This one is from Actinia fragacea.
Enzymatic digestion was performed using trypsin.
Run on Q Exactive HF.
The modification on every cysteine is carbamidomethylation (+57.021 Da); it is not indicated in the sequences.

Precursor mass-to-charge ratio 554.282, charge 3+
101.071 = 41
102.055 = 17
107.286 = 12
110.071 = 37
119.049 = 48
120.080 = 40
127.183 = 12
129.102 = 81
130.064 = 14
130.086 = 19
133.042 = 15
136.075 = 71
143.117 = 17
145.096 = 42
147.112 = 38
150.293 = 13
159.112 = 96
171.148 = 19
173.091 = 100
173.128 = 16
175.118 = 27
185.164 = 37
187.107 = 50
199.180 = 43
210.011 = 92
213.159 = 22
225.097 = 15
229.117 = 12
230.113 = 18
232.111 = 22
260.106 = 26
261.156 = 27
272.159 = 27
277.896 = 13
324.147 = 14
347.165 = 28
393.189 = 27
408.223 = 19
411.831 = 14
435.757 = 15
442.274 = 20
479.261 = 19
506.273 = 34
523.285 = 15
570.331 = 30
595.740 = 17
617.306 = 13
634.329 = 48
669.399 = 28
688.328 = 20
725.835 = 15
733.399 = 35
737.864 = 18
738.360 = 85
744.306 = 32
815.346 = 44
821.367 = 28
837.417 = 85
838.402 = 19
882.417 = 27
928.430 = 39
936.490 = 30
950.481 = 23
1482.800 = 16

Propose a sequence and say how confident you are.
#1 KQGEADDALVQIAM[+15.9949]R [near certain]

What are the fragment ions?
immonium Q 101.071, immonium E 102.055, b2-H2O++ 120.080, y1+ 175.118, y3+ 393.189, y4-CH4SO+ 442.274, y4+ 506.273, y5-CH4SO+ 570.331, y5-NH3+ 617.306, y5+ 634.329, y6-CH4SO+ 669.399, y6+ 733.399, b7+ 744.306, b8+ 815.346, b9+ 928.430